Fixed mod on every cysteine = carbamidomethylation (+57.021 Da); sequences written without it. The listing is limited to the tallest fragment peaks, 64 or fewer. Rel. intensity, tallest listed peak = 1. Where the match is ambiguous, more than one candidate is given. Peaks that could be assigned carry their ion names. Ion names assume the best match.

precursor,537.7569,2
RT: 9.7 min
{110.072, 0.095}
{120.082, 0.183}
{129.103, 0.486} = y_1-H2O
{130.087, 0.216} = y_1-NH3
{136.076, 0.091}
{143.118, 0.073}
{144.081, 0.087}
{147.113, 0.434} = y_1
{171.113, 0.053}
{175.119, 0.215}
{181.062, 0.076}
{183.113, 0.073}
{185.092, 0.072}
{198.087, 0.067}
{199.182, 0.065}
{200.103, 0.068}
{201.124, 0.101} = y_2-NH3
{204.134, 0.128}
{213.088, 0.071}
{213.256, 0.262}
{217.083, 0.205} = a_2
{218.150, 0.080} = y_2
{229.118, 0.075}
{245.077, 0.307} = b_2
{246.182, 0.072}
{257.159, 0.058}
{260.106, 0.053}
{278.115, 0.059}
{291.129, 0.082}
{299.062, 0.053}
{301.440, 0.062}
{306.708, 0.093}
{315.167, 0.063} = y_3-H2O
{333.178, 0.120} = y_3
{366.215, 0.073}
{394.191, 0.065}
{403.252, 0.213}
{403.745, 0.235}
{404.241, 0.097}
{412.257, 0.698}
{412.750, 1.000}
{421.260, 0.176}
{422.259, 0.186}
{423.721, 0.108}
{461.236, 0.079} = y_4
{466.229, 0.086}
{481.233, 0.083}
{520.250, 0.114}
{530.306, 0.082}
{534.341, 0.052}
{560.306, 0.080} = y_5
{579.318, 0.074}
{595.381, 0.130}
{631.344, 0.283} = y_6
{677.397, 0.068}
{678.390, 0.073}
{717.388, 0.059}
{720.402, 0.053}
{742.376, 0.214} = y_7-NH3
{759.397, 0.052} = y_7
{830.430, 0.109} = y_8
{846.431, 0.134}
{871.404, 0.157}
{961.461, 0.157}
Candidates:
* DEAQAVQDAK (firm)
PTMs: none
Chemical formula: C43H71N13O19
Matched intensity: 30%
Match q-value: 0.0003
Precursor neutral mass: 1073.499 Da
Residues whose order the peaks leave open: D1-E2

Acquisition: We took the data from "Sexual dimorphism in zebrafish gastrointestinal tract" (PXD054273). The sample comes from Danio rerio. Sample details: material: gastrointestinal tract. Proteins were digested with trypsin. Instrument: Q Exactive HF (fragmentation by HCD).